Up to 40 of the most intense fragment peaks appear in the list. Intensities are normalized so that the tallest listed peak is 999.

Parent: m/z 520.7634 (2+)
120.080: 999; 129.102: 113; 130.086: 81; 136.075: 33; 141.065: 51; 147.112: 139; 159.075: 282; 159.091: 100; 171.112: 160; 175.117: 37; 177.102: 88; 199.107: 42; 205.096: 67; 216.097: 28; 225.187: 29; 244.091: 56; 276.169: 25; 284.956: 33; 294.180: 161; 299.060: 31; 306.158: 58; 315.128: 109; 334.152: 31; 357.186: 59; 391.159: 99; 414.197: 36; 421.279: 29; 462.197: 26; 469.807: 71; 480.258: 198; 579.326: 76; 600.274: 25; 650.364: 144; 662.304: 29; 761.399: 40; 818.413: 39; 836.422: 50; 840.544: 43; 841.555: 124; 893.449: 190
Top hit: FGE(+57.02)AVWFK - 80%; else (+57.02)-FGEAVWFK - 10%
The peaks do not settle the modification site.
Ions assigned, assuming the first:
120.080: 999 [immonium F]; 129.102: 113 [y1-H2O]; 130.086: 81 [y1-NH3]; 136.075: 33 [?]; 141.065: 51 [?]; 147.112: 139 [y1]; 159.075: 282 [?]; 159.091: 100 [immonium W]; 171.112: 160 [int. AV]; 175.117: 37 [?]; 177.102: 88 [a2]; 199.107: 42 [?]; 205.096: 67 [b2]; 216.097: 28 [int. GE(+57.02)-CO]; 225.187: 29 [?]; 244.091: 56 [int. GE(+57.02)]; 276.169: 25 [y2-H2O]; 284.956: 33 [?]; 294.180: 161 [y2]; 299.060: 31 [?]; 306.158: 58 [int. WF-CO]; 315.128: 109 [int. GE(+57.02)A]; 334.152: 31 [int. WF]; 357.186: 59 [?]; 391.159: 99 [b3]; 414.197: 36 [int. GE(+57.02)AV]; 421.279: 29 [?]; 462.197: 26 [b4]; 469.807: 71 [?]; 480.258: 198 [y3]; 579.326: 76 [y4]; 600.274: 25 [?]; 650.364: 144 [y5]; 662.304: 29 [?]; 761.399: 40 [?]; 818.413: 39 [y6-H2O]; 836.422: 50 [y6]; 840.544: 43 [?]; 841.555: 124 [?]; 893.449: 190 [y7]

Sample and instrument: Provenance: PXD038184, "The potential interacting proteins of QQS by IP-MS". Species sampled: Arabidopsis thaliana. Peptides were produced with trypsin as the protease. Instrument: LTQ (fragmentation by HCD).